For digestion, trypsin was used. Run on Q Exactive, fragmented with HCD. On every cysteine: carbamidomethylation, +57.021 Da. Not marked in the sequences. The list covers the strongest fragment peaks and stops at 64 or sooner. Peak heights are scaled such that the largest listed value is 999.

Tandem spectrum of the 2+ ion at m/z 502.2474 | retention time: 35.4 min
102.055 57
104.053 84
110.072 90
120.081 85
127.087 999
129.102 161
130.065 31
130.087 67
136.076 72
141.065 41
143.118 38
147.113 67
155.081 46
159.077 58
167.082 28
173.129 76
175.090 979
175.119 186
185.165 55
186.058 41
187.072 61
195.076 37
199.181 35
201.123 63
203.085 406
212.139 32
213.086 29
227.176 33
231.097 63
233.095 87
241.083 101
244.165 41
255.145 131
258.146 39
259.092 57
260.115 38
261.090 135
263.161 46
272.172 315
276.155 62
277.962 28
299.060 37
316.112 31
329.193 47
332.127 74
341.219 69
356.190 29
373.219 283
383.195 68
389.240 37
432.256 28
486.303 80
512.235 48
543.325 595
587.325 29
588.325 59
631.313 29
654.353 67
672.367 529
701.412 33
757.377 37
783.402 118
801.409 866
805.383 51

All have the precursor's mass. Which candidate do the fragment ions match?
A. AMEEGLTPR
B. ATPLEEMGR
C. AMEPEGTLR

The answer is A.

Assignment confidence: almost certain
Fragment ions: immonium E at 102.06 | immonium M at 104.05 | int. EG-CO at 159.08 | a2 at 175.09 | y1 at 175.12 | int. EG at 187.07 | b2 at 203.09 | int. EE-CO at 231.10 | int. ME-CO at 233.10 | int. EE-H2O at 241.08 | y2-NH3 at 255.15 | int. EE at 259.09 | int. ME at 261.09 | y5-H2O++ at 263.16 | y2 at 272.17 | int. EEG at 316.11 | b3 at 332.13 | y3-NH3 at 356.19 | y3 at 373.22 | y4 at 486.30 | y5 at 543.33 | y6-H2O at 654.35 | y6 at 672.37 | y7-H2O at 783.40 | y7 at 801.41